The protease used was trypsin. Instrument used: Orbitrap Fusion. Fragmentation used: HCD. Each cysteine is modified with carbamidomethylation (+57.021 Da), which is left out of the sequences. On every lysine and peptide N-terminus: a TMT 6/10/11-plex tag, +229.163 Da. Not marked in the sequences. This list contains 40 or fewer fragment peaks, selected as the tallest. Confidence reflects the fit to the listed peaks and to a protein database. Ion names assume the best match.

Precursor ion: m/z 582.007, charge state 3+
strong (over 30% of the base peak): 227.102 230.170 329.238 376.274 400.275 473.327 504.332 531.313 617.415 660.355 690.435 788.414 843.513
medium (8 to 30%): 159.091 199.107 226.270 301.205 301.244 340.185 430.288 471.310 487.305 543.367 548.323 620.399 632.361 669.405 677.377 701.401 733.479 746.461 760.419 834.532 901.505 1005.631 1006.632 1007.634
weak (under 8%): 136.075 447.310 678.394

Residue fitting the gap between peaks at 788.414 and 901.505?
gap=113.091; residue=leucine or isoleucine (L/I); residue mass=113.084

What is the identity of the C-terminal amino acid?
Lysine (K)

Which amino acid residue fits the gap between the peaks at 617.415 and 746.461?
They sit 129.046 apart, and that matches glutamate (E) (residue mass 129.043).

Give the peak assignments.
  376.274 y1
  504.332 y2
  617.415 y3
  746.461 y4
  843.513 y5
  301.205 b1
  400.275 b2
  531.313 b3
  660.355 b4
  788.414 b5
  901.505 b6
  487.305 y2-17
  632.361 a4
  760.419 a5
  340.185 internal IPE
  230.170 whole tag

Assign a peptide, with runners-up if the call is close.
AVMEQIPEIQK
Match probability: 99%
Next best: none

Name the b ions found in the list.
b1, b2, b3, b4, b5 and b6.

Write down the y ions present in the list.
y1, y2, y3, y4 and y5.

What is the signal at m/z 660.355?
The peak at m/z 660.355 belongs to b4, i.e. the first 4 residues (AVME), charge 1+.

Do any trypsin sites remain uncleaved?
Count: 0.